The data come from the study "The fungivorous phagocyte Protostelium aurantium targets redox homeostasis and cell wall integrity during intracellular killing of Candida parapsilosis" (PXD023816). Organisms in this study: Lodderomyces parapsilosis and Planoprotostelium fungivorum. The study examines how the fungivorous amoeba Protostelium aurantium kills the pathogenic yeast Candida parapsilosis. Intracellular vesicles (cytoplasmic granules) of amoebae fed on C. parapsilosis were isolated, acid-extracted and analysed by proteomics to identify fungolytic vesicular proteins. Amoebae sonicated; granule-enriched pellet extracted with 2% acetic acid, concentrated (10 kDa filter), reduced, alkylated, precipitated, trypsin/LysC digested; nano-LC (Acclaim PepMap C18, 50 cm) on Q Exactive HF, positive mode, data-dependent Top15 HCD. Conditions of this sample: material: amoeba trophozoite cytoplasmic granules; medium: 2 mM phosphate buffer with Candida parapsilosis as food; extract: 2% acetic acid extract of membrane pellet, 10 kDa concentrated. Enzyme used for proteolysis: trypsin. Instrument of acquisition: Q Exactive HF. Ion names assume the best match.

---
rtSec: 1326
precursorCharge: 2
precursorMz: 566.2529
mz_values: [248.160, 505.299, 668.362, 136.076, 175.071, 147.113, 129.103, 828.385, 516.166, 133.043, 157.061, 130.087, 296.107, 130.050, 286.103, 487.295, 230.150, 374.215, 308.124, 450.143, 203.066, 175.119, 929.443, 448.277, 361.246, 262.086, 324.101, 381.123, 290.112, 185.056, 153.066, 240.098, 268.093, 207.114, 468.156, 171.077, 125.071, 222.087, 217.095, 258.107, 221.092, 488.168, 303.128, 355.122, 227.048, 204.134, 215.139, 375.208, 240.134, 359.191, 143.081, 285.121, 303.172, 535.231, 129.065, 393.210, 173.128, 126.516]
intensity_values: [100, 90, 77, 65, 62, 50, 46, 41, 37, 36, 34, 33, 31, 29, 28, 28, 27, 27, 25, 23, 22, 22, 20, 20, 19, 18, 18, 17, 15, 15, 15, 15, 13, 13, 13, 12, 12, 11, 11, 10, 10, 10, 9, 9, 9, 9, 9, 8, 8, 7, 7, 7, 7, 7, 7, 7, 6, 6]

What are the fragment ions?
y1-18 129.103; y1-17 130.087; Imm-C(cam) 133.043; Imm-Y 136.076; y1 147.113; a2 175.071; b2-18 185.056; b2 203.066; IT internal 215.139; YG internal 221.092; y2-18 230.150; y2 248.160; TC[+57.0215] internal 262.086; b3-18 286.103; YGS-18 internal 290.112; C[+57.0215]Y-28 internal 296.107; YGS internal 308.124; C[+57.0215]Y internal 324.101; GSIT internal 359.191; y3 361.246; C[+57.0215]YG internal 381.123; y4 448.277; C[+57.0215]YGS internal 468.156; y5 505.299; y6 668.362; y8 929.443

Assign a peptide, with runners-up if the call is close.
* DSTC[+57.0215]YGSITK (99%)

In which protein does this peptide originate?
Ras GTPase-activating protein (PROFUN_05710, A0A2P6NQH5, Planoprotostelium fungivorum), residues 2147 to 2156 (not unique: other genes encoding it, 1).

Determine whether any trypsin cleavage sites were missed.
Missed cleavages: none.